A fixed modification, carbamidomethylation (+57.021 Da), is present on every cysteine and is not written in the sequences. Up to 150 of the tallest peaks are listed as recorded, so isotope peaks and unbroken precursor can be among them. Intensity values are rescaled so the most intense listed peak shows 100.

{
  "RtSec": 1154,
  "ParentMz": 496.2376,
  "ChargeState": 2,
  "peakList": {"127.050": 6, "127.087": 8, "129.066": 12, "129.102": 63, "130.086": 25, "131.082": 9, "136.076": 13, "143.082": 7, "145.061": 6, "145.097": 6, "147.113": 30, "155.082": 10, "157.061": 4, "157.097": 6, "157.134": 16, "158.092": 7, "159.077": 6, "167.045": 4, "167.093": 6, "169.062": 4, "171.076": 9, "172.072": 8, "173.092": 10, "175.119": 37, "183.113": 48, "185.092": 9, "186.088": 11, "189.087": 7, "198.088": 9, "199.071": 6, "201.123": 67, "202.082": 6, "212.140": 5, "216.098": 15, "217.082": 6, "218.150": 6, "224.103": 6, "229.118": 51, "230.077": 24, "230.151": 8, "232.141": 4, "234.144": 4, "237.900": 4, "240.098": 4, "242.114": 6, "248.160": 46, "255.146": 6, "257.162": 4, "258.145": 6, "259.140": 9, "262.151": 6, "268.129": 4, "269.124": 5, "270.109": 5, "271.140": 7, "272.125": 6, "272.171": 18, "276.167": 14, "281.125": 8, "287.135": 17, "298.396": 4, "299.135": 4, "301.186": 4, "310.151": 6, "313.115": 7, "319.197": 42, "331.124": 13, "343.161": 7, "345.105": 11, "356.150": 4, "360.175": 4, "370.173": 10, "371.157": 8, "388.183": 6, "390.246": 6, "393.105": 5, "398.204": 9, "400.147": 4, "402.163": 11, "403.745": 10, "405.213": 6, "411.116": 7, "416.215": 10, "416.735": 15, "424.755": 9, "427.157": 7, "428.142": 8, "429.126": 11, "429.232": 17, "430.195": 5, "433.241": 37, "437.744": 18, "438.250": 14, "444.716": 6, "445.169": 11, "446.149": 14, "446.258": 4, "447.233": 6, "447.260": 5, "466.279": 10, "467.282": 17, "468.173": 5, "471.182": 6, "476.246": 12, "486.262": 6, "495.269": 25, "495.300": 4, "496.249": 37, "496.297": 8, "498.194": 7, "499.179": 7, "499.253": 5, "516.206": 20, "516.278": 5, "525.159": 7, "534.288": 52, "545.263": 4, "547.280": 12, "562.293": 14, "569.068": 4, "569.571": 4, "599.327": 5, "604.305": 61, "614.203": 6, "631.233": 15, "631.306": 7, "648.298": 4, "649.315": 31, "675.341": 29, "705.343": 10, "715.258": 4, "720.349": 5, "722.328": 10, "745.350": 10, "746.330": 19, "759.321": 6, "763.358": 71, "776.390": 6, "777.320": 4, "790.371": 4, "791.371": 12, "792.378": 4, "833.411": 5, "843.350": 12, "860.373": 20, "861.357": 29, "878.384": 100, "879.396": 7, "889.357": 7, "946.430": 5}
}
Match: LDNDTNATK
Match probability: 99%
Not ruled out: none
Formula: C39H66N12O18
Monoisotopic mass: 990.4618 Da
Mass error: -1.2 ppm
Cleavages seen: 8 of 8
Protein: Formin-binding protein 1-like (FNBP1L, Q5T0N5)
Location: 157-165
Organism: Homo sapiens
Measured neutral mass: 990.461 Da
Residues whose order the peaks leave open: none
Peak labels: y1 (147.11), y2 (248.16), y3 (319.20), y4 (433.24), y5 (534.29), y6 (649.32), y7 (763.36), y8 (878.38), b2 (229.12), b3 (343.16), y1-H2O (129.10), y1-NH3 (130.09), y2-H2O (230.15), y3-H2O (301.19), y4-NH3 (416.22), y5-H2O (516.28), y6-H2O (631.31), y7-H2O (745.35), y7-NH3 (746.33), y8-H2O (860.37), y8-NH3 (861.36), a2 (201.12), internal AT-CO (145.10), internal AT-H2O (155.08), internal NA-CO (158.09), internal AT (173.09), internal NA (186.09), internal DT-CO (189.09), internal TN-H2O (198.09), internal DT-H2O (199.07), internal DN-CO (202.08), internal TN (216.10), internal DT (217.08), internal DN (230.08), internal TNA-H2O (269.12), internal TNA (287.14), internal NDT-H2O (313.12), internal NDT (331.12), internal DND (345.11), internal TNAT (388.18), internal DTNA (402.16), internal NDTN (445.17), internal DNDT (446.15)

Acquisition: organism=Homo sapiens. Experimental condition: clinical group: histologically normal; time: fetal; material: brain; extract: basic reversed-phase peptide fractionation; method: basic reversed-phase fractionation, LTQ Orbitrap Elite; fraction: 18. Protease for the digest: trypsin. Which fragmentation method? HCD.